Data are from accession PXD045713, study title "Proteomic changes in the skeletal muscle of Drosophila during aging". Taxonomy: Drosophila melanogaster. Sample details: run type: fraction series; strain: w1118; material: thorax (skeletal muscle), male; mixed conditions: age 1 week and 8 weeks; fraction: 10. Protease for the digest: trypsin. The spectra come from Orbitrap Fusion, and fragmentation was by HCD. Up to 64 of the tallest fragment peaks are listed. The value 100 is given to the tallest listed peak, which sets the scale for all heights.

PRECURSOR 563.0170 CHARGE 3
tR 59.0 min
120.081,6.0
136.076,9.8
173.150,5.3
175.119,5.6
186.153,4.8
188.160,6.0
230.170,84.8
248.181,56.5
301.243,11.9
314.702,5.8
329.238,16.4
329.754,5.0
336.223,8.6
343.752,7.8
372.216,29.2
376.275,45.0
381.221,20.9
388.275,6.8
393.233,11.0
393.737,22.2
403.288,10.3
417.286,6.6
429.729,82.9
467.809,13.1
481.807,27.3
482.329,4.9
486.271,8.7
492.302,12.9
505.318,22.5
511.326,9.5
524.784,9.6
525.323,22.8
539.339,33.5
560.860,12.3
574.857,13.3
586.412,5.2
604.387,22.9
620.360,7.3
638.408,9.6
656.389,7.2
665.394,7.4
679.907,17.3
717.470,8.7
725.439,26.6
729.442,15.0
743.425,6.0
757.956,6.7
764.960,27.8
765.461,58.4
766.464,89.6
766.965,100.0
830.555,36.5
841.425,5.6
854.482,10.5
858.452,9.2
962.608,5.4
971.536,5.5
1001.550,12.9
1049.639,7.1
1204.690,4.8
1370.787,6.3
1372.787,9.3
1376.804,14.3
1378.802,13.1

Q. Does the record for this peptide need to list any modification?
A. Affirmative: a TMT 6/10/11-plex tag on the N-terminus, a TMT 6/10/11-plex tag on K2 and a TMT 6/10/11-plex tag on K8.

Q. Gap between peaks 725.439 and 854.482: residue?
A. Delta = 129.043; match: glutamate (E) (residue mass 129.043).

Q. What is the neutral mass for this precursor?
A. It comes to 1686.029 Da, via (m/z − 1.00728) × 3.

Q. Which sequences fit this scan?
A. [+229.1629]-VK[+229.1629]FESVYK[+229.1629]
Confidence: 0.99

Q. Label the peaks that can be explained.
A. tag ion 230.170, y1 376.275, y2 539.339, b4²⁺ 481.807, y4 725.439, b5²⁺ 525.323, y7²⁺ 679.907, b1 329.238, b6²⁺ 574.857, y6 1001.550, a1 301.243, y5 854.482, immonium Y 136.076, y3 638.408, b2²⁺ 343.752, b7²⁺ 656.389, b5 1049.639, b3²⁺ 417.286, immonium F 120.081, b4 962.608

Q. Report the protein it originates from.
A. 60S ribosomal protein L27 (RpL27, Q9VBN5), residues 115 to 122.

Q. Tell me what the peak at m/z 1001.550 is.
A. The peak at m/z 1001.550 is assigned to y6, which represents the last 6 residues (FESVYK), charge 1+.

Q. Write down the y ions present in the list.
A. y1, y2, y3, y4, y5, y6 and y7.

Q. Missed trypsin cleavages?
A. 1 in total, after K2.